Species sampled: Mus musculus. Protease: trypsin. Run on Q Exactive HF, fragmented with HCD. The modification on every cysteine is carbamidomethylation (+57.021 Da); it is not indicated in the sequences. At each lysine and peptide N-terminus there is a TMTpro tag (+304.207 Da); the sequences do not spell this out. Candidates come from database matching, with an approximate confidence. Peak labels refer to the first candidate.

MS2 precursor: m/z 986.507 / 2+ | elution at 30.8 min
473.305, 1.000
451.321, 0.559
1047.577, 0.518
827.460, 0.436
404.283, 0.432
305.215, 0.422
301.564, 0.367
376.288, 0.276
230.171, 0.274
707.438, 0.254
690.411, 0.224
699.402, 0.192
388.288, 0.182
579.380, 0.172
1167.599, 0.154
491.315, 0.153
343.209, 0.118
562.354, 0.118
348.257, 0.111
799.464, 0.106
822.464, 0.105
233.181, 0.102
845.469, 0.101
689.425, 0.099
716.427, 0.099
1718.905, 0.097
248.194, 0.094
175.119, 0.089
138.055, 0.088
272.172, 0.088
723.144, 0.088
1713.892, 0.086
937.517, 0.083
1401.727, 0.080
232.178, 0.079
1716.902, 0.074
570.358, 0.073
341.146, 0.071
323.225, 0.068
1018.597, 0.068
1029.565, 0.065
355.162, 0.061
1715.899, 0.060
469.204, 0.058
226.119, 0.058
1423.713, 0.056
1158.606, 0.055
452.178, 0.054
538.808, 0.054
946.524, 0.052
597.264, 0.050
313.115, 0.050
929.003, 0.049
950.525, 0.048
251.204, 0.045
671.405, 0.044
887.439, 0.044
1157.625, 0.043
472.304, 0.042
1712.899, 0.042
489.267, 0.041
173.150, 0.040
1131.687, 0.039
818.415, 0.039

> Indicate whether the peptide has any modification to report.
Yes. On the peptide: phosphorylation on S2.

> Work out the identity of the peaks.
* 451.321 = y1
* 579.380 = y2
* 707.438 = y3
* 822.464 = y4
* 950.525 = y5
* 1047.577 = y6
* 1401.727 = y9
* 404.283 = b1
* 562.354 = y2-NH3
* 689.425 = y3-H2O
* 690.411 = y3-NH3
* 1029.565 = y6-H2O
* 1157.625 = y7-H2O
* 1158.606 = y7-NH3
* 473.305 = b2-H3PO4
* 570.358 = b3-H3PO4
* 699.402 = b4-H3PO4
* 827.460 = b5-H3PO4
* 1167.599 = b8-H3PO4
* 1423.713 = b10-H3PO4
* 376.288 = a1
* 937.517 = p-H3PO4 2+
* 226.119 = internal QP
* 341.146 = internal PQD
* 355.162 = internal PEQ
* 469.204 = internal QPQD
* 597.264 = internal PQDQQ
* 305.215 = intact tag

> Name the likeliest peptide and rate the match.
VS[Phospho]PEQPQDQQK
Posterior probability: 0.99